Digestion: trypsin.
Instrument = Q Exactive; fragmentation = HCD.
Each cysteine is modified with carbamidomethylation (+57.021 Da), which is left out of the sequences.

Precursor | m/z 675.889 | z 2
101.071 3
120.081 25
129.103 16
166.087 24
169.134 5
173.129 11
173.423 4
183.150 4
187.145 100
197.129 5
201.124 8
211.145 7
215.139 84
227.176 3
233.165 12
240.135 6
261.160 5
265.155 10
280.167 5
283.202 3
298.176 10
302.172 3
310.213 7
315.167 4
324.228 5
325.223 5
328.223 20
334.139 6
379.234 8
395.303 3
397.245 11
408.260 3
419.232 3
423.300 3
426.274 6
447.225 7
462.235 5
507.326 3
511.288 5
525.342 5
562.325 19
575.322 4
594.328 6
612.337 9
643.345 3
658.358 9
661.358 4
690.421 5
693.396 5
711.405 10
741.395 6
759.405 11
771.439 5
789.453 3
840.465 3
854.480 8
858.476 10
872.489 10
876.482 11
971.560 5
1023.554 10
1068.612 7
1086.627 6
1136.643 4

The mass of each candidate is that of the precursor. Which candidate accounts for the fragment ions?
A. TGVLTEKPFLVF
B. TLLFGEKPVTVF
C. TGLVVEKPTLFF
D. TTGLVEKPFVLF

B
b and y ions matched: 3 for A, 12 for B, 1 for C and 1 for D.

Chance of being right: 99%
Peak identities: 166.09 y1 | 265.16 y2 | 562.33 y5 | 690.42 y6 | 876.48 y8 | 1023.55 y9 | 1136.64 y10 | 215.14 b2 | 328.22 b3 | 661.36 b6 | 789.45 b7 | 1086.63 b10 | 858.48 y8-H2O | 197.13 b2-H2O | 310.21 b3-H2O | 643.35 b6-H2O | 771.44 b7-H2O | 1068.61 b10-H2O | 187.15 a2 | 173.13 int(VT-CO) | 201.12 int(VT) | 227.18 int(LL) | 233.17 int(LF-CO) | 261.16 int(LF) | 280.17 int(PVT-H2O) | 298.18 int(PVT) | 315.17 int(GEK) | 325.22 int(KPV) | 334.14 int(FGE) | 397.25 int(PVTV) | 426.27 int(KPVT) | 447.23 int(LFGE) | 462.24 int(FGEK) | 120.08 immonium F